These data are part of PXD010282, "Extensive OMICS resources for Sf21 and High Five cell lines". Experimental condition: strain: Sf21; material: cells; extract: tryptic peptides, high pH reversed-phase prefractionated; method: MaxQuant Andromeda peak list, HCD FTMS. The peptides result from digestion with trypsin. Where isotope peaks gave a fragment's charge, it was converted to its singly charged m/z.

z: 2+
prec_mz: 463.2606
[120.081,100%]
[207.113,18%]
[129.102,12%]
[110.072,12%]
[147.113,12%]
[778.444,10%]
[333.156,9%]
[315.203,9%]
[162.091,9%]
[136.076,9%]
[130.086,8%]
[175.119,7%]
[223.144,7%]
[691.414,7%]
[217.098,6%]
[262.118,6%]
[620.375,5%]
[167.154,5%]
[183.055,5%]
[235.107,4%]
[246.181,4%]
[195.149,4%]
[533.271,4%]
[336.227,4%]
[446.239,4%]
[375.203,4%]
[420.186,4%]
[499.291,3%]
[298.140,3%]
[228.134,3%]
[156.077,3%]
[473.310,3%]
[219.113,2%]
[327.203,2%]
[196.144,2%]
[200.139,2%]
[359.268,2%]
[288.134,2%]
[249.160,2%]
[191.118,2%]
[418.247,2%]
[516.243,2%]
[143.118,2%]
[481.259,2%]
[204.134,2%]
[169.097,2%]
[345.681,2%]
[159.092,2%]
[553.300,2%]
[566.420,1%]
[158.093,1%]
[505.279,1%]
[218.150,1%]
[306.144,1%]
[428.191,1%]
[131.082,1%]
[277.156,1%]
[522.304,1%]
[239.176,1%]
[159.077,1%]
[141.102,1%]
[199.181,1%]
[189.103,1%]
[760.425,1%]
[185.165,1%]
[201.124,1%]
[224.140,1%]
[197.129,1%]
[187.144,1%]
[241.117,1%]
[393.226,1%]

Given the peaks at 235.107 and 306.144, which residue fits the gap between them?
Gap of 71.037 observed, consistent with residue mass 71.037 for alanine (A).

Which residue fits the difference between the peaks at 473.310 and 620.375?
With a residue mass of 147.068, phenylalanine (F) matches the gap of 147.065.

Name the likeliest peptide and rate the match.
  FSAFNLVK (99%)

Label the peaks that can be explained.
ion	m/z
y(1)	147.113
y(2)	246.181
y(3)	359.268
y(4)	473.310
y(5)	620.375
y(6)	691.414
y(7)	778.444
b(2)	235.107
b(3)	306.144
y(1)-18	129.102
y(1)-17	130.086
b(2)-18	217.098
b(3)-18	288.134
a(2)	207.113
int SA-28	131.082
int SA	159.077
int AF-28	191.118
int NL-28	200.139
int AF	219.113
int NL	228.134
int FN	262.118
int NLV	327.203
int AFN	333.156
int FNL	375.203
int SAFN	420.186
int AFNL	446.239
imm F	120.081

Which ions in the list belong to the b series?
b2 and b3.